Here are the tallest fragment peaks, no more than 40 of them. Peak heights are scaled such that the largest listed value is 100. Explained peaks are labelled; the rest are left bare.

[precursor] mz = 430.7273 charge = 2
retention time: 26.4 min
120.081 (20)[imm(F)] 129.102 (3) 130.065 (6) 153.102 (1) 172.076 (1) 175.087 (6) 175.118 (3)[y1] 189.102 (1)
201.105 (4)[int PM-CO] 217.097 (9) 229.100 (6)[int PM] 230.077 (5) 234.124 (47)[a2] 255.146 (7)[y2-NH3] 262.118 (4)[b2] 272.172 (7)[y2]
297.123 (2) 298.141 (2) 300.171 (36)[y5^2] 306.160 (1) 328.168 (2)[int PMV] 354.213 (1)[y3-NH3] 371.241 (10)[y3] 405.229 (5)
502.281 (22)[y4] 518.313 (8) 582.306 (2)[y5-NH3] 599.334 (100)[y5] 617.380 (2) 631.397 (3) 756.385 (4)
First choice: NFPMVPR (99%)
Chemical formula: C39H61N11O9S
Monoisotopic mass: 859.4374 Da
Precursor mass error: +3.0 ppm
Matched intensity: 82%
Bond coverage: 5 of 6
Source protein: Iron-containing alcohol dehydrogenase (Celly_2580, F0RIQ3)
Position in protein: 6-12
Organism: Cellulophaga lytica

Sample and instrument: Species in the dataset: Cellulophaga lytica and Pseudosulfitobacter pseudonitzschiae. The sample: material: cells from agar colonies; medium: RMAR agar (1.2% agar). Proteins were cut into peptides with trypsin. For these measurements the instrument was Orbitrap Exploris 480 and fragmentation was done by HCD.